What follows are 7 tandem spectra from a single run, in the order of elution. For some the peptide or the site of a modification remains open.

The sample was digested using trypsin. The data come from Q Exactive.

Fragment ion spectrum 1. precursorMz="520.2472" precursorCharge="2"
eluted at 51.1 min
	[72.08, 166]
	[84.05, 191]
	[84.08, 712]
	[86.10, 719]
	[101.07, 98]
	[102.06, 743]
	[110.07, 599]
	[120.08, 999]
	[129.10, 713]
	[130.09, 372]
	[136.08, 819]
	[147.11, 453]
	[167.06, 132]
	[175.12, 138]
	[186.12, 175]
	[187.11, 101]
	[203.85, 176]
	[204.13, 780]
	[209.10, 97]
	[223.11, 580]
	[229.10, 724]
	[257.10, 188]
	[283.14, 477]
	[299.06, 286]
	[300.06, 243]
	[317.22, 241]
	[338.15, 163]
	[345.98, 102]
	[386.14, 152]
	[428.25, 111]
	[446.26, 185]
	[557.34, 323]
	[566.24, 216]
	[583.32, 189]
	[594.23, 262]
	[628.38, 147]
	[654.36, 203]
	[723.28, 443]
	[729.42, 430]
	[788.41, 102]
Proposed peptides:
  C(pyrocam)LEAHEIGK [75%]
  something unlisted [25%]
Neutral mass: 1038.480 Da
Assignments: 84.05 -> immonium E-H2O, 84.08 -> immonium K-NH3, 86.10 -> immonium L/I, 102.06 -> immonium E, 110.07 -> immonium H, 129.10 -> y1-H2O, 130.09 -> y1-NH3, 147.11 -> y1, 186.12 -> y2-H2O, 187.11 -> y2-NH3, 204.13 -> y2, 209.10 -> int(AH), 229.10 -> a2, 257.10 -> b2, 317.22 -> y3, 338.15 -> int(EAH), 386.14 -> b3, 428.25 -> y4-H2O, 446.26 -> y4, 566.24 -> a5, 583.32 -> y5, 594.23 -> b5, 654.36 -> y6, 723.28 -> b6

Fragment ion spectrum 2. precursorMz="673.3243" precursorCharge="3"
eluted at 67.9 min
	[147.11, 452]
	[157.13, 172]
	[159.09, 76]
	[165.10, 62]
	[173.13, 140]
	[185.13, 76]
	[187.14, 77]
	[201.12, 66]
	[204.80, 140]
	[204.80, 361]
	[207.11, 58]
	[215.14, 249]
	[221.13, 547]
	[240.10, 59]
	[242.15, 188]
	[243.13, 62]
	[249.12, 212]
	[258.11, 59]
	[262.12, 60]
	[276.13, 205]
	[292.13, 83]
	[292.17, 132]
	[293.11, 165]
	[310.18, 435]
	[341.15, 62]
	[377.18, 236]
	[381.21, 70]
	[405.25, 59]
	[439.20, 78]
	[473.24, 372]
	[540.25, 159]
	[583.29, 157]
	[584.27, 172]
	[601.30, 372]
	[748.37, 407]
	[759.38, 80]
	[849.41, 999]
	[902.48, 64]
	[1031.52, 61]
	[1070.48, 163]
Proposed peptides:
  YKLQYSN(deam)DGVTFQYYK [75%]
  YKLQ(deam)YSNDGVTFQYYK [15%]
Neutral mass: 2016.951 Da
Assignments (best match): 147.11 -> y1, 173.13 -> int(VT-CO), 201.12 -> int(VT), 221.13 -> int(TF-CO), 242.15 -> int(LQ), 249.12 -> int(TF), 276.13 -> int(FQ), 292.13 -> int(QY), 292.17 -> b2, 310.18 -> y2, 377.18 -> int(TFQ), 405.25 -> b3, 439.20 -> int(FQY), 473.24 -> y3, 540.25 -> int(TFQY), 583.29 -> y4-H2O, 584.27 -> y4-NH3, 601.30 -> y4, 748.37 -> y5, 849.41 -> y6, 1070.48 -> b9

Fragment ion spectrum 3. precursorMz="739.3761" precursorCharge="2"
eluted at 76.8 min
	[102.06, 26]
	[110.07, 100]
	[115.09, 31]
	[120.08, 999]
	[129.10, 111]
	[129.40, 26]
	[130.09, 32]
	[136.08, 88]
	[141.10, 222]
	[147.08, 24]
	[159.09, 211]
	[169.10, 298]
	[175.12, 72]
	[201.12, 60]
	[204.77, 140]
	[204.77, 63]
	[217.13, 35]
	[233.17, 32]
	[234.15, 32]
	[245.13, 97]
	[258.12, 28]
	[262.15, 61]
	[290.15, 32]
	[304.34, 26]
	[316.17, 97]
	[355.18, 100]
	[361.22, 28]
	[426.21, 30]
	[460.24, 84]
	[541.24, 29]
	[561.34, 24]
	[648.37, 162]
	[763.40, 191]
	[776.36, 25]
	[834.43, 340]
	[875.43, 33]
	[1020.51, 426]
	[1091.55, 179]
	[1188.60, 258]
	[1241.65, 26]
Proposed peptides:
  AAFPAWADSSIVSR [75%]
  something unlisted [25%]
Neutral mass: 1476.738 Da
Assignments: 115.09 -> a2, 120.08 -> immonium F, 141.10 -> int(PA-CO), 159.09 -> immonium W, 169.10 -> int(PA), 175.12 -> y1, 201.12 -> int(SI), 217.13 -> int(FP-CO), 245.13 -> int(FP), 258.12 -> int(AW), 262.15 -> y2, 290.15 -> b3, 316.17 -> int(AFP), 355.18 -> int(PAW), 361.22 -> y3, 426.21 -> int(PAWA), 541.24 -> int(PAWAD), 561.34 -> y5, 648.37 -> y6, 763.40 -> y7, 834.43 -> y8, 1020.51 -> y9, 1091.55 -> y10, 1188.60 -> y11

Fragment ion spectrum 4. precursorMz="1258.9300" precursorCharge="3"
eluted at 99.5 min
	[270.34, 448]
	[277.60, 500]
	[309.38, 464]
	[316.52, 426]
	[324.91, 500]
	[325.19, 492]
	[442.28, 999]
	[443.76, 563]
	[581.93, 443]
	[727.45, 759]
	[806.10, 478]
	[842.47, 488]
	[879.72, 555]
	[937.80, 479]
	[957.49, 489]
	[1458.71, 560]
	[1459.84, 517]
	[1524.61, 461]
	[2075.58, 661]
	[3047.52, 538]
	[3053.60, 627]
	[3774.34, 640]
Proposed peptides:
  TLQSLIEDGILVPHAISC(cam)TC(cam)ATC(cam)C(cam)DDDTLAGPIR isolated at M+2 [60%]
  something unlisted [40%]
Neutral mass: 3773.768 Da (M+2 peak)
Assignments: 325.19 -> b3-H2O, 442.28 -> y4, 727.45 -> y7, 842.47 -> y8, 957.49 -> b9

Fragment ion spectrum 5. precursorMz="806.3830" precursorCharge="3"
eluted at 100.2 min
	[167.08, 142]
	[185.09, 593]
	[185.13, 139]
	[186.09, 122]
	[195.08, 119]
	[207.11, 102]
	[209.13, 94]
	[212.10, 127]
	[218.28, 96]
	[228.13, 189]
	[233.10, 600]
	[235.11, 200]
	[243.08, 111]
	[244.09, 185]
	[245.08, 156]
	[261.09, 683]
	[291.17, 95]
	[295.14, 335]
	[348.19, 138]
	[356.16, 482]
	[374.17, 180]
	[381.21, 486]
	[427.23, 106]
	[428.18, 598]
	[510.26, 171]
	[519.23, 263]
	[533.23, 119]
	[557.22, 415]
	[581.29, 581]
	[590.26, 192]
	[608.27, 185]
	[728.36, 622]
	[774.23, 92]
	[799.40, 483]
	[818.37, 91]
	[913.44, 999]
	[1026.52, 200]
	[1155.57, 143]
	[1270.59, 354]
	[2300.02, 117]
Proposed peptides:
  EMLYALNPSQDEINAFAQ(deam)SFK [99%]
PTMs: deamidation on Q18; Share of listed intensity explained: 89%; Neutral mass: 2416.127 Da
Assignments: 167.08 -> int(PS-H2O), 185.09 -> int(PS), 185.13 -> int(AL), 186.09 -> int(NA), 207.11 -> int(YA-CO), 212.10 -> int(NP), 228.13 -> int(LN), 233.10 -> a2, 235.11 -> int(YA), 243.08 -> b2-H2O, 244.09 -> int(QD), 245.08 -> int(DE), 261.09 -> b2, 348.19 -> int(LYA), 356.16 -> b3-H2O, 374.17 -> b3, 381.21 -> y3, 428.18 -> int(PSQD), 510.26 -> y4, 519.23 -> b4-H2O, 557.22 -> int(PSQDE), 581.29 -> y5, 590.26 -> b5-H2O, 608.27 -> b5, 728.36 -> y6, 799.40 -> y7, 818.37 -> b7-NH3, 913.44 -> y8, 1026.52 -> y9, 1155.57 -> y10, 1270.59 -> y11

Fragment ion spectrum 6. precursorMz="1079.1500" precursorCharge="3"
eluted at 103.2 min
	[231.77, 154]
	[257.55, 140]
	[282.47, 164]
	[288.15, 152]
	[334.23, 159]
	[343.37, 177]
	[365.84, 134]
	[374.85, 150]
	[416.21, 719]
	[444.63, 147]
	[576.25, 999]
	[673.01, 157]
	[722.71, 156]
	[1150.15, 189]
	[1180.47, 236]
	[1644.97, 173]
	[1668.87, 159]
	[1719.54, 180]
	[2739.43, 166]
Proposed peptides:
  NYDGDVQSDSVAQGFGSLGMMTSVLVC(cam)PDGK isolated at M+1 [50%]
  NYDGDVQSDSVAQ(deam)GFGSLGMMTSVLVC(cam)PDGK [5%]
  something unlisted [45%]
The extra dalton could be deamidation or an isotope peak.
Neutral mass: 3234.428 Da (M+1 peak)
Assignments (best match): 416.21 -> y4, 576.25 -> y5, 1180.47 -> b11

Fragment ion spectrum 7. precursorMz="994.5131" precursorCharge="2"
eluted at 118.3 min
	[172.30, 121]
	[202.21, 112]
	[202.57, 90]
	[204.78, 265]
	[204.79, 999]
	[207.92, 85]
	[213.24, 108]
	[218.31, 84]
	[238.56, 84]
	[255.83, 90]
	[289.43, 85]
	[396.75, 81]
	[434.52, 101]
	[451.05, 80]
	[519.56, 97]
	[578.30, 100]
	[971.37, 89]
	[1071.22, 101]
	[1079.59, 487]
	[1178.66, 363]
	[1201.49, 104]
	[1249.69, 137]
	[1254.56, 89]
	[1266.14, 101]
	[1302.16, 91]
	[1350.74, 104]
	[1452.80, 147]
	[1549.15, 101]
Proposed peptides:
  FSNSTTTAVFQLLSACGIK [90%]
PTMs: none; Share of listed intensity explained: 26%; Neutral mass: 1987.012 Da
Assignments: 578.30 -> y6, 1079.59 -> y10, 1178.66 -> y11, 1249.69 -> y12, 1350.74 -> y13